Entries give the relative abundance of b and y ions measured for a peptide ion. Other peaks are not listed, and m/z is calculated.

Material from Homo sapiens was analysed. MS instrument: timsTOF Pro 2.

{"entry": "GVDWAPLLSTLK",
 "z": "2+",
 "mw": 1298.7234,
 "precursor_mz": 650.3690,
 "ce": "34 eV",
 "peaks": [[272.1241, 62, "b3"], [448.2766, 49, "y4"], [529.2405, 45, "b5"], [561.3607, 96, "y5"], [674.4447, 23, "y6"], [771.4975, 100, "y7"], [842.5346, 66, "y8"], [1143.6409, 100, "y10"]]}

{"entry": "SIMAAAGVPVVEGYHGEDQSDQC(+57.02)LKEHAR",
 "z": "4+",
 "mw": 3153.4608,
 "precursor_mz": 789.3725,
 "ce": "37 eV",
 "peaks": [[332.1638, 51, "b3"], [403.2010, 75, "b4"], [474.2381, 52, "b5"], [512.2576, 32, "y4"], [521.2665, 94, "y8²⁺"], [545.2752, 65, "b6"], [578.7800, 62, "y9²⁺"], [602.2966, 85, "b7"], [640.3525, 65, "y5"], [701.3651, 41, "b8"], [753.4366, 54, "y6"], [836.8708, 100, "y14²⁺"], [1015.4427, 34, "y17²⁺"], [1079.9640, 52, "y18²⁺"], [1129.4982, 66, "y19²⁺"], [1156.5527, 70, "y9"], [1227.5587, 97, "y21²⁺"]]}

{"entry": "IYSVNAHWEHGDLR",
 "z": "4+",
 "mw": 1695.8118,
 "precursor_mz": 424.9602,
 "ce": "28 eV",
 "peaks": [[277.1547, 38, "b2"], [288.2030, 31, "y2"], [403.2299, 25, "y3"], [460.2514, 34, "y4"], [525.2492, 46, "y8²⁺"], [560.7678, 33, "y9²⁺"], [577.2980, 33, "b5"], [597.3104, 58, "y5"], [617.7892, 100, "y10²⁺"], [619.2911, 45, "b10²⁺"], [648.3351, 39, "b6"], [667.3234, 23, "y11²⁺"], [710.8395, 44, "y12²⁺"], [726.3529, 83, "y6"], [912.4323, 44, "y7"], [1120.5283, 35, "y9"]]}

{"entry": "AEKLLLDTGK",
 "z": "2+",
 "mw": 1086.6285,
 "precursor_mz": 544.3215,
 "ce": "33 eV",
 "peaks": [[442.2660, 81, "b4"], [555.3501, 100, "b5"], [646.3770, 85, "y6"], [668.4341, 52, "b6"], [759.4611, 96, "y7"], [887.5560, 87, "y8"], [1016.5986, 49, "y9"]]}

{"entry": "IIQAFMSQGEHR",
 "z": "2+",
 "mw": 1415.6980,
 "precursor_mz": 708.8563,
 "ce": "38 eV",
 "peaks": [[355.2340, 60, "b3"], [426.2711, 58, "b4"], [498.2419, 46, "y4"], [573.3395, 23, "b5"], [626.3005, 53, "y5"], [704.3800, 41, "b6"], [713.3325, 60, "y6"], [844.3730, 47, "y7"], [976.4921, 55, "b9"], [991.4414, 37, "y8"], [1062.4785, 100, "y9"], [1190.5371, 46, "y10"]]}

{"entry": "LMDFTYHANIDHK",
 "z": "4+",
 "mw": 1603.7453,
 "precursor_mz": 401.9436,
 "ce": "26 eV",
 "peaks": [[284.1717, 76, "y2"], [399.1987, 83, "y3"], [417.7145, 90, "y7²⁺"], [499.2462, 90, "y8²⁺"], [623.3042, 100, "y10²⁺"], [626.3256, 11, "y5"], [697.3628, 70, "y6"], [771.3382, 57, "b6"], [834.4217, 71, "y7"], [997.4850, 40, "y8"]]}

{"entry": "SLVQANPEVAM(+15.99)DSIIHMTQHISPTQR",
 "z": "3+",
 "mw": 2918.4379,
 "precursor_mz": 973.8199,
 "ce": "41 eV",
 "peaks": [[300.1918, 44, "b3"], [419.7301, 13, "y7²⁺"], [428.2504, 66, "b4"], [499.2875, 60, "b5"], [501.2780, 35, "y4"], [534.2833, 62, "y9²⁺"], [588.3100, 45, "y5"], [613.3304, 100, "b6"], [701.3940, 32, "y6"], [710.3832, 31, "b7"], [838.4530, 27, "y7"], [938.4942, 26, "b9"], [955.9642, 32, "y16²⁺"], [991.4828, 53, "y17²⁺"], [1041.0170, 40, "y18²⁺"], [1041.5034, 28, "b19²⁺"], [1154.0647, 65, "y20²⁺"], [1156.5667, 42, "b11"], [1198.5997, 23, "y10"], [1210.0908, 27, "b22²⁺"], [1211.0861, 55, "y21²⁺"], [1246.6046, 24, "y22²⁺"], [1310.6339, 35, "y23²⁺"], [1335.6587, 22, "y11"]]}

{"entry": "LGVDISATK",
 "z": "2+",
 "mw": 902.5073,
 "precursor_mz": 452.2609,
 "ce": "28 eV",
 "peaks": [[319.1976, 28, "y3"], [385.2082, 41, "b4"], [406.2296, 45, "y4"], [498.2922, 43, "b5"], [519.3137, 44, "y5"], [634.3406, 74, "y6"], [733.4091, 25, "y7"], [757.4091, 31, "b8"], [790.4305, 100, "y8"]]}

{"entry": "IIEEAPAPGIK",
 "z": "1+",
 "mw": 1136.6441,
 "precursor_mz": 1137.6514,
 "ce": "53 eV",
 "peaks": [[414.2711, 67, "y4"], [556.2977, 31, "b5"], [582.3610, 100, "y6"], [653.3505, 21, "b6"], [653.3981, 31, "y7"], [724.3876, 14, "b7"], [782.4407, 22, "y8"], [821.4404, 18, "b8"], [878.4618, 14, "b9"], [911.4833, 22, "y9"], [991.5459, 21, "b10"]]}

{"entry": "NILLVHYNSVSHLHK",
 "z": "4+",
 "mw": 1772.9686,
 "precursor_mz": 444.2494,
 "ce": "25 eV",
 "peaks": [[534.3147, 57, "y4"], [542.7803, 43, "y9²⁺"], [611.3098, 100, "y10²⁺"], [621.3467, 53, "y5"], [660.8440, 86, "y11²⁺"], [720.4152, 77, "y6"], [807.4471, 57, "y7"], [921.4901, 49, "y8"], [1084.5535, 47, "y9"]]}

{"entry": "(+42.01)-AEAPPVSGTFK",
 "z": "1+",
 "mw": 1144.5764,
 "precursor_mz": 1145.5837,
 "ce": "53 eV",
 "peaks": [[294.1812, 48, "y2"], [539.2824, 99, "y5"], [694.3406, 69, "b7"], [832.4564, 48, "y8"], [903.4935, 100, "y9"]]}